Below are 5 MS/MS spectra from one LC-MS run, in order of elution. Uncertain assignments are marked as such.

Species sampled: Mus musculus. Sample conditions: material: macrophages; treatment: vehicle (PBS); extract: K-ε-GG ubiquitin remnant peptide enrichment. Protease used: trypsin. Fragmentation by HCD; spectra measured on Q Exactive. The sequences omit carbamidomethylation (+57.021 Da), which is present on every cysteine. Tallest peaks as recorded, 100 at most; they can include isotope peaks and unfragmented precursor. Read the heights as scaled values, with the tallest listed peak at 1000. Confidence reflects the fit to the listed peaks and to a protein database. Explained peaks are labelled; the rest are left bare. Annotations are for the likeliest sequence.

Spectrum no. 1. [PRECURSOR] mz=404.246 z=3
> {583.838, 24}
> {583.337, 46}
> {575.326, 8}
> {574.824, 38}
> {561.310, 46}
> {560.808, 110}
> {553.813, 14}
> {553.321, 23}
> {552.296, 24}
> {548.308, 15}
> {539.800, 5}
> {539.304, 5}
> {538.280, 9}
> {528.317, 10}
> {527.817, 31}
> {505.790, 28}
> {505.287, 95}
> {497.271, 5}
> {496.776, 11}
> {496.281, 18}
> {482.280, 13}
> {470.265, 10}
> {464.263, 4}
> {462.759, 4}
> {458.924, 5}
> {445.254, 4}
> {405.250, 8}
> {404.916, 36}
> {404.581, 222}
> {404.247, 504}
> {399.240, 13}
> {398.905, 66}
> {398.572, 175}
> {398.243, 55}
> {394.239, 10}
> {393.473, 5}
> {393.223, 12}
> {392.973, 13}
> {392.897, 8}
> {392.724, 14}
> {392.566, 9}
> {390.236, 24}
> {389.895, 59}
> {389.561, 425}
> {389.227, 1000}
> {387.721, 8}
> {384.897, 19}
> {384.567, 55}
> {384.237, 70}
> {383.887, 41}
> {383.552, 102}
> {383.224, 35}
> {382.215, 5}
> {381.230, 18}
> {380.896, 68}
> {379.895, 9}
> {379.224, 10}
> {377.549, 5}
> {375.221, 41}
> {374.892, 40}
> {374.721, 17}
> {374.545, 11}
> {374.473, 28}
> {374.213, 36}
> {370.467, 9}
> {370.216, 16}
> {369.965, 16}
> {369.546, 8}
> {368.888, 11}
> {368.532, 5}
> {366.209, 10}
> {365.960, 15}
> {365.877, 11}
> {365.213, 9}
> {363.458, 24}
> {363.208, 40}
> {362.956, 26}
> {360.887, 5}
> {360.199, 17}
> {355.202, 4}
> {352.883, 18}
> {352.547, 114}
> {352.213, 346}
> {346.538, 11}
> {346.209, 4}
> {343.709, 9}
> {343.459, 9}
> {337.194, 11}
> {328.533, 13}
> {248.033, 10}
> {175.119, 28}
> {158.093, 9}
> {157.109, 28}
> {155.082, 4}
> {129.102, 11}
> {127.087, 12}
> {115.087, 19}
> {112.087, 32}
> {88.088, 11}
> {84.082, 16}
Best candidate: no reliable match

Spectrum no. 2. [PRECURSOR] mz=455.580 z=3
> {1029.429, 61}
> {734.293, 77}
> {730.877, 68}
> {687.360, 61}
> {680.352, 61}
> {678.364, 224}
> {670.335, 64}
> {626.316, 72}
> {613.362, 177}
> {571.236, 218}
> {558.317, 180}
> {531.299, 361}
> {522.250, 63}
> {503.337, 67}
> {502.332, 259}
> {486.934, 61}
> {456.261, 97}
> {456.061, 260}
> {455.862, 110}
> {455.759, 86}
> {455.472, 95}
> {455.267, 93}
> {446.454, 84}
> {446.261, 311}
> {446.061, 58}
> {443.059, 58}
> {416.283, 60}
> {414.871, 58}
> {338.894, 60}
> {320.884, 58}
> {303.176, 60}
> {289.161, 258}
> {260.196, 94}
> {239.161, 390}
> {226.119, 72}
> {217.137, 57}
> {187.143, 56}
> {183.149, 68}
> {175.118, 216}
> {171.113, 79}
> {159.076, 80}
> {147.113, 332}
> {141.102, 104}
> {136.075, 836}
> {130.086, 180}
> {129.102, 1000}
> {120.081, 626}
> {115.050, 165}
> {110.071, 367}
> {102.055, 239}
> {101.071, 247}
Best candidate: no reliable match

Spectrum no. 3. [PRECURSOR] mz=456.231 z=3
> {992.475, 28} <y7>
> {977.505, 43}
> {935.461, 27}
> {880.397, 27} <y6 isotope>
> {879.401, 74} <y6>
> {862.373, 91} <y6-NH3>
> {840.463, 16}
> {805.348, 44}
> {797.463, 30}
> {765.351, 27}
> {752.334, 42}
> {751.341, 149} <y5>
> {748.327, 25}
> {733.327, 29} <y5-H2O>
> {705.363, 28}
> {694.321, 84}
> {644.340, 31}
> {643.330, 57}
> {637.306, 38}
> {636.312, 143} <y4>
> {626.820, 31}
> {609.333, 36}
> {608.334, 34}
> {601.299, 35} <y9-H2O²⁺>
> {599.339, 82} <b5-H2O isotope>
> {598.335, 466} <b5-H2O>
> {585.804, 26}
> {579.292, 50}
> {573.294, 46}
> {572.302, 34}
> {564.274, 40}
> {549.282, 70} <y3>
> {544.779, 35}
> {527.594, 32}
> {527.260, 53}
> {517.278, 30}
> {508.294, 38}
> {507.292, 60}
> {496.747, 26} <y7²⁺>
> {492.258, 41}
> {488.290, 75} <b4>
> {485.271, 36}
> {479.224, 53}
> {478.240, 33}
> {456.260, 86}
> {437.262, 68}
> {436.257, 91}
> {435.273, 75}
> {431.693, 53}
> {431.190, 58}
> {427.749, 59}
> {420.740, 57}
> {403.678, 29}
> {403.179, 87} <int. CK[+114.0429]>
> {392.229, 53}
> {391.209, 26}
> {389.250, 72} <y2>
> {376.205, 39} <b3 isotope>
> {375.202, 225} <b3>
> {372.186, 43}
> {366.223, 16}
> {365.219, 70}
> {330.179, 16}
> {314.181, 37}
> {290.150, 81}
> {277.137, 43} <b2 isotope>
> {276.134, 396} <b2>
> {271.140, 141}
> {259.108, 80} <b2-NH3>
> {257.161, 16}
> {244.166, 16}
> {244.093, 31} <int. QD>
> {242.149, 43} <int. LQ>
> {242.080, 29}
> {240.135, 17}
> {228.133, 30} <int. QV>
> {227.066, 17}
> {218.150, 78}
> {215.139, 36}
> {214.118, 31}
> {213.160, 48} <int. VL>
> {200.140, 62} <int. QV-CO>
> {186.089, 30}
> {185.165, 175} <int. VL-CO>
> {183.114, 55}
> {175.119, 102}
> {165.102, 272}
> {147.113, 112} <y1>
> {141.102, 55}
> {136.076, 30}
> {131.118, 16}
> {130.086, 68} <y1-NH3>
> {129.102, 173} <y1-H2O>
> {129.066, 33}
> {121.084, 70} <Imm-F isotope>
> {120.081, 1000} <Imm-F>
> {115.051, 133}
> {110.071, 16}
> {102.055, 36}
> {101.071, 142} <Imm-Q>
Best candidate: FQVLQDSCK[+114.0429]K (almost certain)
Order taken from the database: F1-Q2

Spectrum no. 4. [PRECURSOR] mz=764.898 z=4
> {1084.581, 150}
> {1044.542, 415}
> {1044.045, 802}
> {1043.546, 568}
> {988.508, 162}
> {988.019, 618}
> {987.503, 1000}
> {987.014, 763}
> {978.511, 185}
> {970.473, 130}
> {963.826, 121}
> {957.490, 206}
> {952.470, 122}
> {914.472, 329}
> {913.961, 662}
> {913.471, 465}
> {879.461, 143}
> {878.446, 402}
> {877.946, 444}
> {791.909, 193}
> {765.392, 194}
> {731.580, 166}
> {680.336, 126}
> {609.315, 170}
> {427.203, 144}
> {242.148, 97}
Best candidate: no peptide assigned

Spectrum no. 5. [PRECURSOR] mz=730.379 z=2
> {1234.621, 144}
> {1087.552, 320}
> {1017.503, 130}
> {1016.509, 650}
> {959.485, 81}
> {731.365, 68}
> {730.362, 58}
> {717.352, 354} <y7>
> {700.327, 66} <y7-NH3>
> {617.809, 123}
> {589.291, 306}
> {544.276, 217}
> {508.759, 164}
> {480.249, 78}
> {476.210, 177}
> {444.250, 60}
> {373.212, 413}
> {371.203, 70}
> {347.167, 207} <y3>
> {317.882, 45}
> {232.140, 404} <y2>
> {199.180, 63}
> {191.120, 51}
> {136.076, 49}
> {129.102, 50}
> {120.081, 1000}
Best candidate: DSVELKALAADDGR (less likely)